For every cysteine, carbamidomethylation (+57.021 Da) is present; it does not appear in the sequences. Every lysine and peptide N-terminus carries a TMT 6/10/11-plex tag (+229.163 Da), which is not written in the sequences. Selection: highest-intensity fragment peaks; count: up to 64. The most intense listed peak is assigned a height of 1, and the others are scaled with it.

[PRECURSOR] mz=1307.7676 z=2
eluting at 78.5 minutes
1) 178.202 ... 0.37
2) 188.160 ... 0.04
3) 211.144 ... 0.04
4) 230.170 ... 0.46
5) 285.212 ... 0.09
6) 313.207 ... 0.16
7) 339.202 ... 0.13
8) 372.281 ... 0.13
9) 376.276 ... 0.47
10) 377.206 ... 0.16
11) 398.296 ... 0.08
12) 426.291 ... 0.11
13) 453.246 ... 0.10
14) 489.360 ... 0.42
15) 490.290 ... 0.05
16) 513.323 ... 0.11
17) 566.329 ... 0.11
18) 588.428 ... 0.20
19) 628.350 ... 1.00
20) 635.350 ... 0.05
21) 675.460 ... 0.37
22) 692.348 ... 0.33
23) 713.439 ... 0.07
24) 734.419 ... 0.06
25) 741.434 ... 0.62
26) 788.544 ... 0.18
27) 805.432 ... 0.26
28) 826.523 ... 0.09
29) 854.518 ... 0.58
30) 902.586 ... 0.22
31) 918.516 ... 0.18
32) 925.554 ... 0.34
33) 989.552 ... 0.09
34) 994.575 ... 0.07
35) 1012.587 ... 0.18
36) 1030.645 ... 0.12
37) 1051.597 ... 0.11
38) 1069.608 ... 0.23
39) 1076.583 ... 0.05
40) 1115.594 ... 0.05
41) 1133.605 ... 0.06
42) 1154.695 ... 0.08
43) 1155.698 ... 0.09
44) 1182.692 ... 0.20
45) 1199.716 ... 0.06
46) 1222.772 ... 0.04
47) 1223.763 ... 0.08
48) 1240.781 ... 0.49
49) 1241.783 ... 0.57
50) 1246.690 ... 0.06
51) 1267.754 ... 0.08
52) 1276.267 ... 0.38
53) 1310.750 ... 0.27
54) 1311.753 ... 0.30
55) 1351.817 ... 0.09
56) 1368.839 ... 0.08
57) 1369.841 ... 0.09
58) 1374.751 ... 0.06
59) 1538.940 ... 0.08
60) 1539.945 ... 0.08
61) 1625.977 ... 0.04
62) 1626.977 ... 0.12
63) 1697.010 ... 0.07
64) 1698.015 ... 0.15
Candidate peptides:
  M[+15.9949]ISDLIASGIQPLQNLSVLK (prob. 99%)
Modified residues: oxidation on M1
Monoisotopic mass: 2613.5181 Da
Mass error: +1.0 ppm
Share of listed intensity explained: 81%
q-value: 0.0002
Protein: Maleylacetoacetate isomerase (Gstz1, Q9WVL0)
Location: 101-120
Stretches of unproven order: S3-D4, P12-L13
Peak assignments:
  376.28 y_1
  489.36 y_2
  588.43 y_3
  675.46 y_4
  788.54 y_5
  902.59 y_6
  1030.65 y_7
  1240.78 y_9
  1368.84 y_10
  1538.94 y_12
  1625.98 y_13
  1697.01 y_14
  377.21 b_1
  490.29 b_2
  692.35 b_4
  805.43 b_5
  918.52 b_6
  989.55 b_7
  1076.58 b_8
  1133.61 b_9
  1246.69 b_10
  1374.75 b_11
  1222.77 y_9-H2O
  1223.76 y_9-NH3
  1351.82 y_10-NH3
  426.29 b_2-CH4SO
  513.32 b_3-CH4SO
  628.35 b_4-CH4SO
  741.43 b_5-CH4SO
  854.52 b_6-CH4SO
  925.55 b_7-CH4SO
  1012.59 b_8-CH4SO
  1069.61 b_9-CH4SO
  1115.59 b_9-H2O
  1182.69 b_10-CH4SO
  1310.75 b_11-CH4SO
  339.20 int. IQP
  453.25 int. PLQN
  566.33 int. PLQNL
  230.17 cleaved tag
  1241.78 y_9 iso1
  1311.75 b_11-CH4SO iso1
  1369.84 y_10 iso1
  1539.95 y_12 iso1

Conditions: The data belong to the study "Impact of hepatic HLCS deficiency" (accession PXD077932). Origin (species): Mus musculus. Experimental condition: run type: fraction series; material: liver; genotype: Hlcs floxed; time: 24 h fasted; tmt mix: eGFP-injected control and iCre-injected Hlcs liver knockout; fraction: 12. Protease used: trypsin. MS instrument: Orbitrap Fusion Lumos | fragmentation: HCD.